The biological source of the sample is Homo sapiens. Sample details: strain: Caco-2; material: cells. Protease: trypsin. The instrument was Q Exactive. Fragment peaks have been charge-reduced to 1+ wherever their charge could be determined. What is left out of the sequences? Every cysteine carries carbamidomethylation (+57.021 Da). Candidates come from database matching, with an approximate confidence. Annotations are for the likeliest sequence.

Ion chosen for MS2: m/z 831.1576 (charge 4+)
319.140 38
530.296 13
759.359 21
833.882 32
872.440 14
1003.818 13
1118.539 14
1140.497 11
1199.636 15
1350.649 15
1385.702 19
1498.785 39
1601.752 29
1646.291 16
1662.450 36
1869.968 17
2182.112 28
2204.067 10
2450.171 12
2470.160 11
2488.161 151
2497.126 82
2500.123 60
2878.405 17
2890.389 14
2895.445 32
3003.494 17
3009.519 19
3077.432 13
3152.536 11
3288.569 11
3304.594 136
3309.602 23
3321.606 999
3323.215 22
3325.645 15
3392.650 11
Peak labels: 530.296 [y5+]; 759.359 [y7+]; 872.440 [y8+]; 1199.636 [y11+]; 1385.702 [y13+]; 1498.785 [y14+]; 1869.968 [y18+]; 2182.112 [y21+]; 2890.389 [y27+]; 3003.494 [y28+]; 319.140 [b3+]; 2450.171 [b23+]
Candidates, best first:
1. NGFIQSLKDDPSQSANVLGEAQKLNDSQAPK, carrying a sodium ion in place of a proton (+21.982 Da) at an undetermined site | 0.40
Observed mass: 3320.601 Da